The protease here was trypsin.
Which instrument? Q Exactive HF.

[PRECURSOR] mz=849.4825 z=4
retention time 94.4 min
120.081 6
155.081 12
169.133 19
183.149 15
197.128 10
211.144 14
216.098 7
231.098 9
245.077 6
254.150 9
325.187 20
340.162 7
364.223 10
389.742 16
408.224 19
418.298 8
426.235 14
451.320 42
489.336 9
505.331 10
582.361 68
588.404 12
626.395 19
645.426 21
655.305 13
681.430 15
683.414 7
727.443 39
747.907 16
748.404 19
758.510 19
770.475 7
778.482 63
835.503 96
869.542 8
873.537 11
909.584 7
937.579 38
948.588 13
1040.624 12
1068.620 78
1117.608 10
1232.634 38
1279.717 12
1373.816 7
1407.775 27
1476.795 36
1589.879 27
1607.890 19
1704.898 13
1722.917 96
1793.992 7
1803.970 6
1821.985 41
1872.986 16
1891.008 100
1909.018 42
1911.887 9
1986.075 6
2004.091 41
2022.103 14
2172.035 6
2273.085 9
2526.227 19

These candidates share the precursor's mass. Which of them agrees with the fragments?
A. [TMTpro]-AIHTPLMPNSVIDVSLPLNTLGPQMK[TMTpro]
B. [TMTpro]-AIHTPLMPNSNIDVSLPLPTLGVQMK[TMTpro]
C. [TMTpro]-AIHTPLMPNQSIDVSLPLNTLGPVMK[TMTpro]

Answer: C

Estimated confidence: confident
Ions assigned: 451.320 -> y1, 582.361 -> y2, 681.430 -> y3, 778.482 -> y4, 389.742 -> y4++, 835.503 -> y5, 948.588 -> y6, 1373.816 -> y10, 489.336 -> b2, 626.395 -> b3, 727.443 -> b4, 364.223 -> b4++, 937.579 -> b6, 1068.620 -> b7, 1279.717 -> b9, 1407.775 -> b10, 747.907 -> b11++, 1607.890 -> b12, 1722.917 -> b13, 1821.985 -> b14, 1909.018 -> b15, 2022.103 -> b16, 1476.795 -> b11-H2O, 1589.879 -> b12-H2O, 1704.898 -> b13-H2O, 1803.970 -> b14-H2O, 1891.008 -> b15-H2O, 2004.091 -> b16-H2O, 909.584 -> a6, 1040.624 -> a7, 1793.992 -> a14, 155.081 -> internal GP, 169.133 -> internal PV-CO, 183.149 -> internal PL-CO, 197.128 -> internal PV, 211.144 -> internal PL, 216.098 -> internal QS, 254.150 -> internal GPV, 325.187 -> internal PLN, 340.162 -> internal PNQ, 426.235 -> internal PLNT, 655.305 -> internal PNQSID, 748.404 -> b11++ isotope